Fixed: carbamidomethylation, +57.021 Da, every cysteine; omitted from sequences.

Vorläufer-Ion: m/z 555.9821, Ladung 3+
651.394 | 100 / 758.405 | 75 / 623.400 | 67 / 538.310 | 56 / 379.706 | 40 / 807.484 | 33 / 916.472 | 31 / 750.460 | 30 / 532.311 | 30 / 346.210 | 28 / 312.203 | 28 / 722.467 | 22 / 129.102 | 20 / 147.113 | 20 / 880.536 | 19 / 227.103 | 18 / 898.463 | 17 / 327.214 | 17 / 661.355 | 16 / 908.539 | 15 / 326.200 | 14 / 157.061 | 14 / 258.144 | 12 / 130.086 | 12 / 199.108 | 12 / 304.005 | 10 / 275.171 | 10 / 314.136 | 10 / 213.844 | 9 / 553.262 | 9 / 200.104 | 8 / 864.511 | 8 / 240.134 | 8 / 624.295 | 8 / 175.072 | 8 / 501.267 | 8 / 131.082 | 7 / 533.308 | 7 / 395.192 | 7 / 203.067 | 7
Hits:
#1 GLRPNLVGTPESVAQK, secure
Share of listed intensity explained: 84% | Bond coverage: 11 of 15 | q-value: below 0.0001 | Measured neutral mass: 1664.924 Da
Peak labels: 129.102 (y1-H2O), 130.086 (y1-NH3), 147.113 (y1), 199.108 (int. TP), 200.104 (int. AQ), 227.103 (int. PE), 258.144 (y2-NH3), 275.171 (y2), 314.136 (int. PES), 326.200 (b6++), 327.214 (b3), 346.210 (y3), 379.706 (y7++), 532.311 (y5), 538.310 (b5), 623.400 (a6), 651.394 (b6), 661.355 (y6), 722.467 (a7), 750.460 (b7), 758.405 (y7), 807.484 (b8), 880.536 (a9), 898.463 (y9-H2O), 908.539 (b9), 916.472 (y9)

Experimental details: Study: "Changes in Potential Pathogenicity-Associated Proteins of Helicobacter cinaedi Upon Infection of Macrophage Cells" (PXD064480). The biological material was derived from Helicobacter cinaedi CCUG 18818 = ATCC BAA-847. The sample: strain: ATCC BAA-847. Cleaved with trypsin. Acquired on Q Exactive HF.